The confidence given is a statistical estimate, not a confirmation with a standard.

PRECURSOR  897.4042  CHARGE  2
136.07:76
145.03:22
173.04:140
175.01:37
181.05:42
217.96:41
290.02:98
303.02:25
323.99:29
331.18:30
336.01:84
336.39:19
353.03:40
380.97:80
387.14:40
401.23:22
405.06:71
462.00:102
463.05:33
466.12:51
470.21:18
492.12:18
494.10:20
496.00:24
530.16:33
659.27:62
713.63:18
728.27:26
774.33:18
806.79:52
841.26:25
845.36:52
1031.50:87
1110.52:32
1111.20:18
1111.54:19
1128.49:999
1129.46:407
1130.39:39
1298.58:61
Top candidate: (carb)-EYC(cam)GIPGEADEELLR
Match confidence: high
Formula: C75H116N20O29S; Theoretical neutral mass: 1792.7938 Da; Precursor mass error: +0.0 ppm; Backbone bonds with an ion: 11 of 14; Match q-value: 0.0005; Order taken from the database: G4-I5, G7-E8
Assigned peaks:
imm(Y) 136.07
a1 145.03
b1 173.04
y1 175.01
b2 336.01
y3 401.23
b3 496.00
y4 530.16
y5 659.27
y6 774.33
y7 845.36
y9 1031.50
y10-H2O 1110.52
y10 1128.49
y10 iso1 1129.46
y12 1298.58

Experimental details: The digestion used trypsin. Fragmentation type: HCD. Fragment m/z values are accurate only to about 0.5.